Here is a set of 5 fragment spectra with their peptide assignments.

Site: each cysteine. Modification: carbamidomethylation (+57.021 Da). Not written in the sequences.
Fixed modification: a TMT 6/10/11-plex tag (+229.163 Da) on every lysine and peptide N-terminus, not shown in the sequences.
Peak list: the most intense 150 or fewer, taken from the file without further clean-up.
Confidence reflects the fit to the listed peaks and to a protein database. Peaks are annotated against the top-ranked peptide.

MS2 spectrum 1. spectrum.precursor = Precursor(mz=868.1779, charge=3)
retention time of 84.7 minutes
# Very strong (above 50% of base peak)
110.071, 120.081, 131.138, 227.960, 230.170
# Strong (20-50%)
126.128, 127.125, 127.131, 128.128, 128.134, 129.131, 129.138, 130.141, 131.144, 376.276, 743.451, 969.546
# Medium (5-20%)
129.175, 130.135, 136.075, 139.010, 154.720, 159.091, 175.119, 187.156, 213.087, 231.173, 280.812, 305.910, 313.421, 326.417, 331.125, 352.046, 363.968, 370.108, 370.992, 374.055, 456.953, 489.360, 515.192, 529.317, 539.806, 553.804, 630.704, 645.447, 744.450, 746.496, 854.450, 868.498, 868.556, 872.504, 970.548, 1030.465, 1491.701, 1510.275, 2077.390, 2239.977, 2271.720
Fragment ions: y1 at 376.276 | y2 at 489.360 | y4 at 645.447 | y5 at 746.496 | b3 at 529.317 | b5 at 743.451 | b7 at 969.546 | b8^2 at 553.804 | imm. H at 110.071 | intact tag at 230.170 | reporter at 126.128 | reporter at 127.125 | reporter at 127.131 | reporter at 128.128 | reporter at 128.134 | reporter at 129.131 | reporter at 129.138 | reporter at 130.135 | reporter at 130.141 | reporter at 131.138 | reporter at 131.144 | intact tag isotope at 231.173 | b5 isotope at 744.450 | b7 isotope at 970.548
Peptide call: AVELTPEHVPDINVITGVLK, highly likely, 90%
Calculated monoisotopic mass: 2601.5147 Da

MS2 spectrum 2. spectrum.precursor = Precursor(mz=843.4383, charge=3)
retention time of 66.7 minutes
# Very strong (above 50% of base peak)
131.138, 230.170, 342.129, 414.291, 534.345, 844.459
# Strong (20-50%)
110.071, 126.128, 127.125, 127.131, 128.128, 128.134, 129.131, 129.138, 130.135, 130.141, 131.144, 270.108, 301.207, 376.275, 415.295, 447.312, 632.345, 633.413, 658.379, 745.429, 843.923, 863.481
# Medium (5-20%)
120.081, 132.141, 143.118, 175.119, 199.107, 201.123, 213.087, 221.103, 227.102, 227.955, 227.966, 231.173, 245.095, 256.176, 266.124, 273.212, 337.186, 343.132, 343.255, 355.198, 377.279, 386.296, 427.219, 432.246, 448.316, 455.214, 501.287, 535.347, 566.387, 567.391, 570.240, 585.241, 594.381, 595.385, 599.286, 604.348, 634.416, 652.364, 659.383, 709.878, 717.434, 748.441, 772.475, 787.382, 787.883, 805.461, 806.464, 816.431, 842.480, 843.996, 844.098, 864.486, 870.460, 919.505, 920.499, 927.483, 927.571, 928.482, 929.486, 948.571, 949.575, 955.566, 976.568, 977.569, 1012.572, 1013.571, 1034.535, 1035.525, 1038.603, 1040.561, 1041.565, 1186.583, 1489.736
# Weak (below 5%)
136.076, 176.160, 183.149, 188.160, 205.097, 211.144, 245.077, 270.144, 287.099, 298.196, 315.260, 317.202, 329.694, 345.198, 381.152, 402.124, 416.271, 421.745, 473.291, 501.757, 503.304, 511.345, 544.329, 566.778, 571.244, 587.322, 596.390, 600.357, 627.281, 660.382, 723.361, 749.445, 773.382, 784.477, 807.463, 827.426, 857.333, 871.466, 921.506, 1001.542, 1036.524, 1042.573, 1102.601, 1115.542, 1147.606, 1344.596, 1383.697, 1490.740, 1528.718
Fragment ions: y1 at 376.275 | y2 at 447.312 | y3 at 534.345 | y4 at 633.413 | y5 at 748.441 | y6 at 805.461 | y7 at 919.505 | y8 at 1034.535 | y9 at 1147.606 | b1 at 301.207 | b2 at 414.291 | b3 at 511.345 | b4 at 658.379 | b6 at 870.460 | b7 at 927.483 | b8 at 1040.561 | b4-CH4SO at 594.381 | b6-CH4SO at 806.464 | b7-CH4SO at 863.481 | b8-CH4SO at 976.568 | a1 at 273.212 | a2 at 386.296 | a8 at 1012.572 | int(PDG) at 270.108 | int(DNG) at 287.099 | int(PED) at 342.129 | int(DNGD) at 402.124 | int(LPED) at 455.214 | int(PEDID) at 570.240 | int(PM(ox)PDGL) at 627.281 | intact tag at 230.170 | reporter at 126.128 | reporter at 127.125 | reporter at 127.131 | reporter at 128.128 | reporter at 128.134 | reporter at 129.131 | reporter at 129.138 | reporter at 130.135 | reporter at 130.141 | reporter at 131.138 | reporter at 131.144 | reporter isotope at 132.141 | intact tag isotope at 231.173 | int(PED) isotope at 343.132 | y1 isotope at 377.279 | b2 isotope at 415.295 | y2 isotope at 448.316 | y3 isotope at 535.347 | int(PEDID) isotope at 571.244 | b4-CH4SO isotope at 595.385 | b4-CH4SO 2nd isotope at 596.390 | y4 isotope at 634.416 | b4 isotope at 659.383 | b4 2nd isotope at 660.382 | y5 isotope at 749.445 | b6-CH4SO isotope at 807.463 | b7-CH4SO isotope at 864.486 | b6 isotope at 871.466 | b7 isotope at 928.482 | b7 2nd isotope at 929.486 | b8-CH4SO isotope at 977.569 | a8 isotope at 1013.571 | b8 isotope at 1041.565 | b8 2nd isotope at 1042.573
Peptide call: ALPM(ox)PDGLPEDIDNGDVSAK, almost certain, 99%
Calculated monoisotopic mass: 2527.2882 Da

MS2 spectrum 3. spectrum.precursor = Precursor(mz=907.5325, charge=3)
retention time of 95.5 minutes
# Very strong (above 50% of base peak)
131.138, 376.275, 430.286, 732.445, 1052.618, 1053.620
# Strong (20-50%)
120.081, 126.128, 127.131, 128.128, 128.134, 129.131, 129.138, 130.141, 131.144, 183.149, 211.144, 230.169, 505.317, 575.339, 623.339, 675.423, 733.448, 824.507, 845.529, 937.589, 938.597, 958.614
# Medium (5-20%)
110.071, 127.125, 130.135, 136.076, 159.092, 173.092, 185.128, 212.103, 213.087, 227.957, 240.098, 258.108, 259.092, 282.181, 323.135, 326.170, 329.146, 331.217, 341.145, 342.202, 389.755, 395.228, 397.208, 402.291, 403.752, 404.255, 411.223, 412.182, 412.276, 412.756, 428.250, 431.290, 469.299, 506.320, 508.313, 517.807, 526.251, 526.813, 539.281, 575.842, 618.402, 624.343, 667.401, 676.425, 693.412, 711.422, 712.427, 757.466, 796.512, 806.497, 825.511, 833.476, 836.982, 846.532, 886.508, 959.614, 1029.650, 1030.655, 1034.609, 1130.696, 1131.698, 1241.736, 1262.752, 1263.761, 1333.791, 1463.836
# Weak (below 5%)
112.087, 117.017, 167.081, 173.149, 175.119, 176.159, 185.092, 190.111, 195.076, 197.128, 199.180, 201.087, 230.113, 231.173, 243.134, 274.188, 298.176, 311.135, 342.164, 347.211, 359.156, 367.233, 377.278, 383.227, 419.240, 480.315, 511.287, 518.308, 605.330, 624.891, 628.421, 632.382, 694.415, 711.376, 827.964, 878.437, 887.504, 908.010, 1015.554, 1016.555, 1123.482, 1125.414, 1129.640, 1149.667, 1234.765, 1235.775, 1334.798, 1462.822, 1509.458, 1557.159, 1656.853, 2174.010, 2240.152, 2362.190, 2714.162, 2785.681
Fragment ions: y1 at 376.275 | y2 at 505.317 | y3 at 618.402 | y4 at 675.423 | y5 at 732.445 | y6 at 845.529 | y7 at 958.614 | y8 at 1029.650 | y9 at 1130.696 | b1 at 331.217 | b2 at 430.286 | b5 at 711.422 | b6 at 824.507 | b7 at 937.589 | b8 at 1052.618 | b9 at 1149.667 | b10 at 1262.752 | b11 at 1333.791 | b12 at 1462.822 | y10-NH3 at 1241.736 | b2-H2O at 412.276 | b5-H2O at 693.412 | b6-H2O at 806.497 | b8-H2O at 1034.609 | a2 at 402.291 | a6 at 796.512 | a10 at 1234.765 | int(PS-H2O) at 167.081 | int(TA) at 173.092 | int(PL-CO) at 183.149 | int(PS) at 185.092 | int(LA) at 185.128 | int(VP) at 197.128 | int(AE) at 201.087 | int(PL) at 211.144 | int(QT-H2O) at 212.103 | int(DP) at 213.087 | int(QT) at 230.113 | int(EQ-H2O) at 240.098 | int(LE) at 243.134 | int(EQ) at 258.108 | int(PLA) at 282.181 | int(PSL) at 298.176 | int(AEQ-H2O) at 311.135 | int(IDP) at 326.170 | int(AEQ) at 329.146 | int(EQT-H2O) at 341.145 | int(LID) at 342.202 | int(EQT) at 359.156 | int(PPSL) at 395.228 | int(DPLA) at 397.208 | int(PLAE) at 411.223 | int(PPSLI) at 508.313 | int(PLAEQ) at 539.281 | int(PPSLID) at 623.339 | intact tag at 230.169 | reporter at 126.128 | reporter at 127.125 | reporter at 127.131 | reporter at 128.128 | reporter at 128.134 | reporter at 129.131 | reporter at 129.138 | reporter at 130.135 | reporter at 130.141 | reporter at 131.138 | reporter at 131.144 | intact tag isotope at 231.173 | y1 isotope at 377.278 | b2 isotope at 431.290 | y2 isotope at 506.320 | int(PPSLID) isotope at 624.343 | y4 isotope at 676.425 | b5-H2O isotope at 694.415 | b5 isotope at 712.427 | y5 isotope at 733.448 | b6 isotope at 825.511 | y6 isotope at 846.532 | b7 isotope at 938.597 | y7 isotope at 959.614 | y8 isotope at 1030.655 | b8 isotope at 1053.620 | y9 isotope at 1131.698 | a10 isotope at 1235.775 | b10 isotope at 1263.761 | b11 isotope at 1334.798 | b12 isotope at 1463.836
Peptide call: TVPPSLIDPLAEQTAILGGLEK, almost certain, 99%
Calculated monoisotopic mass: 2719.5777 Da

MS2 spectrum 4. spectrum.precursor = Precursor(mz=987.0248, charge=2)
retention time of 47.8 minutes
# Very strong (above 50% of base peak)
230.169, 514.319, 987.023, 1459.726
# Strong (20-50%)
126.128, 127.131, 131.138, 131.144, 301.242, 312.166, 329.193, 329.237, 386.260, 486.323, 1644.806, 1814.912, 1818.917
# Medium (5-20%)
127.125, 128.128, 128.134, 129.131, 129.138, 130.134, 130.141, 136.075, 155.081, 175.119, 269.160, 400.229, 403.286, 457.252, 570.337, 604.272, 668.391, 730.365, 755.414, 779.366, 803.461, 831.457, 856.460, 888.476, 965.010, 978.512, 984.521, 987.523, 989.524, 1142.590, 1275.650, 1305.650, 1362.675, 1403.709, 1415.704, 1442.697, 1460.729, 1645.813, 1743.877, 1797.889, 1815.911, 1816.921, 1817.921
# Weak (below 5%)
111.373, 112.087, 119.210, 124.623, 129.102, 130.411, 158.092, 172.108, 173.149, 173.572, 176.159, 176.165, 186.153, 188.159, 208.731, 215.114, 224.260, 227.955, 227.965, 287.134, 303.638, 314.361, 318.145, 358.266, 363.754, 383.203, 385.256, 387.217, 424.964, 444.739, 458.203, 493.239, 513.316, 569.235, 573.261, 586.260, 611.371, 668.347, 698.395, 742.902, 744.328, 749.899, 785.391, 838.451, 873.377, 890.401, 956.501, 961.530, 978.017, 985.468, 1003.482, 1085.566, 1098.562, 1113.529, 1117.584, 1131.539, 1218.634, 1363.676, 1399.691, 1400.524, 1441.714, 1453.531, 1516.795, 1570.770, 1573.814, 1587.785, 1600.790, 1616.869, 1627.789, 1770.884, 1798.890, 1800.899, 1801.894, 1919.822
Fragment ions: y1 at 175.119 | y3 at 329.193 | y4 at 400.229 | y5 at 457.252 | y6 at 570.337 | y7 at 698.395 | y8 at 755.414 | y9 at 856.460 | y10 at 984.521 | y11 at 1085.566 | y12 at 1142.590 | y13 at 1305.650 | y14 at 1362.675 | y15 at 1459.726 | y15^2 at 730.365 | y16 at 1587.785 | y17 at 1644.806 | b1 at 329.237 | b2 at 386.260 | b3 at 514.319 | b4 at 611.371 | b5 at 668.391 | b6 at 831.457 | b7 at 888.476 | b8 at 989.524 | b9 at 1117.584 | b10 at 1218.634 | b11 at 1275.650 | b12 at 1403.709 | b13 at 1516.795 | b14 at 1573.814 | y1-NH3 at 158.092 | y2-NH3 at 215.114 | y3-NH3 at 312.166 | y4-NH3 at 383.203 | y9-H2O at 838.451 | y15-H2O at 1441.714 | y15-NH3 at 1442.697 | y16-NH3 at 1570.770 | y16-H2O^2 at 785.391 | y17-NH3 at 1627.789 | a1 at 301.242 | a2 at 358.266 | a3 at 486.323 | a6 at 803.461 | a8 at 961.530 | parent-H2O^2 at 978.017 | parent-NH3^2 at 978.512 | parent^2 at 987.023 | int(PG) at 155.081 | int(GTQ) at 287.134 | int(PGY) at 318.145 | int(PGYGTQ) at 604.272 | imm. R-NH3 at 112.087 | imm. Y at 136.075 | intact tag at 230.169 | reporter at 126.128 | reporter at 127.125 | reporter at 127.131 | reporter at 128.128 | reporter at 128.134 | reporter at 129.131 | reporter at 129.138 | reporter at 130.134 | reporter at 130.141 | reporter at 131.138 | reporter at 131.144 | parent^2 isotope at 987.523 | y14 isotope at 1363.676 | y15 isotope at 1460.729 | y17 isotope at 1645.813
Peptide call: VGQPGYGTQTGQIGAPGR, almost certain, 99%
Calculated monoisotopic mass: 1972.0329 Da

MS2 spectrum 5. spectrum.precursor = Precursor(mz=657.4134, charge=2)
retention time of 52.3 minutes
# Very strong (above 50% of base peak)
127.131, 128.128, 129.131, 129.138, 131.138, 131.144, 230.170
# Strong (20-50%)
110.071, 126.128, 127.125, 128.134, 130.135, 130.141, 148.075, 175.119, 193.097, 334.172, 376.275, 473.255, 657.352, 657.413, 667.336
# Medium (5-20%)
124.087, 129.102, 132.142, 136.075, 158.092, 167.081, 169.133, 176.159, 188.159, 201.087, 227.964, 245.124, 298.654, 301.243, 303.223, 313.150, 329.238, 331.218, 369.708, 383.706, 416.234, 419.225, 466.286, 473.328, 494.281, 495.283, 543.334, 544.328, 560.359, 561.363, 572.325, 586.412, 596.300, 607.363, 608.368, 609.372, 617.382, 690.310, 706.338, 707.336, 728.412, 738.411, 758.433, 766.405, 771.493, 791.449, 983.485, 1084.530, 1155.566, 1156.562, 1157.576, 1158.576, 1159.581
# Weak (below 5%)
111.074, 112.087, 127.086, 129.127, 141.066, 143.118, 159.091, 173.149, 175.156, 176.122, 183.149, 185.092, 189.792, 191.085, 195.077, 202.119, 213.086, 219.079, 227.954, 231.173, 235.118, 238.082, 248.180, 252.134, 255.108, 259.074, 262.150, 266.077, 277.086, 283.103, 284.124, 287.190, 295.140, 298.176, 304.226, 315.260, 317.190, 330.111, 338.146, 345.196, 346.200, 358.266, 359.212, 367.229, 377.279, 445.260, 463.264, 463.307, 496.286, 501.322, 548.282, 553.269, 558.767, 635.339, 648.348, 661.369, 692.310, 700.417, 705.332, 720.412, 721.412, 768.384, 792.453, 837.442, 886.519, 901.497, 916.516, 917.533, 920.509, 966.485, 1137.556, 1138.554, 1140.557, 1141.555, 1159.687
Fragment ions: y1 at 376.275 | y3 at 586.412 | y5 at 771.493 | y6 at 886.519 | b1 at 329.238 | b3 at 543.334 | b5 at 728.412 | y1-H2O at 358.266 | a1 at 301.243 | a5 at 700.417 | parent^2 at 657.413 | intact tag at 230.170 | reporter at 126.128 | reporter at 127.125 | reporter at 127.131 | reporter at 128.128 | reporter at 128.134 | reporter at 129.127 | reporter at 129.131 | reporter at 129.138 | reporter at 130.135 | reporter at 130.141 | reporter at 131.138 | reporter at 131.144 | reporter isotope at 132.142 | intact tag isotope at 231.173 | y1 isotope at 377.279
Peptide call: VVDGQPLK, highly likely, 90%
Calculated monoisotopic mass: 1312.8120 Da

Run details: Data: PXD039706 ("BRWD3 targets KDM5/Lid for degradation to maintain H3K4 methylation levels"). Organism of origin: Drosophila melanogaster. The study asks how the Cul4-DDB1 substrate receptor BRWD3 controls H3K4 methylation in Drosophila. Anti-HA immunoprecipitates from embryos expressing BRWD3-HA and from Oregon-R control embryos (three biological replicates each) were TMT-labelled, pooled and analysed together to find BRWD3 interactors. Recorded for this sample: material: embryos; time: 18-24 h after egg laying; extract: anti-HA immunoprecipitation; mixed conditions: BRWD3-HA IP and Oregon-R control IP, 3 replicates each. Enzyme used for proteolysis: trypsin. Instrument: Orbitrap Fusion, HCD.